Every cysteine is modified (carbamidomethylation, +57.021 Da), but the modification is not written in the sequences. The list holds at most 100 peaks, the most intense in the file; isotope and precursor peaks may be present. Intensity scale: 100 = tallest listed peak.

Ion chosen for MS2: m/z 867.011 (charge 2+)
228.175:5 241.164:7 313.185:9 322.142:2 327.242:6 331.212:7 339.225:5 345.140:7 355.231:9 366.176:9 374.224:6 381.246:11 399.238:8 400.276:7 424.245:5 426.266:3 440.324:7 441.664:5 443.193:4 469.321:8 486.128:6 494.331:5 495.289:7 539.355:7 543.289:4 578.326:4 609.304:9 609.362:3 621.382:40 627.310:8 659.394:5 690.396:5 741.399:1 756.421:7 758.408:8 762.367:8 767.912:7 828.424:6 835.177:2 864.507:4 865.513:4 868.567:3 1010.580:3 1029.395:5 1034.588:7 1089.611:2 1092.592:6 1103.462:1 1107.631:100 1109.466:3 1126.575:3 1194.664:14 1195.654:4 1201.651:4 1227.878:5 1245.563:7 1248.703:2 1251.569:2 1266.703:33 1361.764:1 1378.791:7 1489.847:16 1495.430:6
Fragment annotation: 621.382 (y5), 1010.580 (y8), 1107.631 (y9), 1194.664 (y10), 1378.791 (y12), 355.231 (b3), 539.355 (b5), 1089.611 (y9-18), 1361.764 (y12-17), 609.362 (b6-17), 327.242 (a3), 313.185 (internal-QIA)
Assignment: LLQIASPFLEPHLVR
Confidence: 90%
Modified residues: none; Chemical formula: C82H133N21O20; Intensity explained: 39%; Bonds covered: 5 of 14; Stretches of unproven order: L1-Q3, I4-A5, F8-E10, P11-R15

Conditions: The sample analysed here came from Mus musculus. Recorded for this sample: material: sperm from caudal epididymis; time: 8 weeks old; multiplexed genotypes: Tmem232 knockout and wild type. Digestion: trypsin. Acquisition instrument: timsTOF Pro. Fragment peaks have been charge-reduced to 1+ wherever their charge could be determined.